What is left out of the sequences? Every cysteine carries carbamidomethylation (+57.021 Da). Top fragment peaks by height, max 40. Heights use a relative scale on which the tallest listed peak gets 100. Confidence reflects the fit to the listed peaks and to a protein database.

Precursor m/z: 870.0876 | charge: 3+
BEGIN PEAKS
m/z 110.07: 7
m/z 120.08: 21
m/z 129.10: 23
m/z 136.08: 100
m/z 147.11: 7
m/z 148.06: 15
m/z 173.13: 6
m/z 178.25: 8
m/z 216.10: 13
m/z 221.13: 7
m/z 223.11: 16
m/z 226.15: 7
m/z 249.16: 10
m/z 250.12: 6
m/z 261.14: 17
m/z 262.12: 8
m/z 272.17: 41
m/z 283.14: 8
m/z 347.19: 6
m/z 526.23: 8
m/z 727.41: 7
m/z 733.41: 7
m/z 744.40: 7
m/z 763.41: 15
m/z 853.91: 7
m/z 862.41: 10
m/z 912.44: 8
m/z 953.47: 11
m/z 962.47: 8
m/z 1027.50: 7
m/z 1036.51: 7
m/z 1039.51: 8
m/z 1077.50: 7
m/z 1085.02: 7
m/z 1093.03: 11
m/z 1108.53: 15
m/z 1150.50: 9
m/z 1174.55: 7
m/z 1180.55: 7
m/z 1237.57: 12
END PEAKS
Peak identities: y1 = 148.06, y2 = 261.14, b2 = 226.15, b6 = 763.41, b9 = 1108.53, b10 = 1237.57, b14^2 = 862.41, b16^2 = 962.47, b18^2 = 1093.03, b19^2 = 1174.55, b16-18^2 = 953.47, b17-17^2 = 1027.50, FN internal = 262.12, TFNY internal = 526.23, imm. F = 120.08, imm. Y = 136.08
Possible sequences: {"KPFYNITEDEKEQTVTFNYLE": "probable"}
Mods: none
Formula: C119H174N26O40
Calculated monoisotopic mass: 2607.2381 Da
Precursor error: +1.1 ppm
Cleavages seen: 9 of 20
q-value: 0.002
Neutral mass: 2607.241 Da
Order not shown by the fragments: K1-P2, F3-I6, T7-D9, K11-T14, V15-T16, F17-N18

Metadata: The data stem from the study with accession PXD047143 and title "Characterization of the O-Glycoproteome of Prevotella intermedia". Derived from Prevotella intermedia ATCC 25611 = DSM 20706. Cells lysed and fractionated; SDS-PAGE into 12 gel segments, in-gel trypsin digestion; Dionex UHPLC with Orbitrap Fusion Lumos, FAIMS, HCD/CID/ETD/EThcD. Sample details: strain: ATCC 25611. The peptides come from proteins digested with trypsin. Instrument = Orbitrap Fusion Lumos.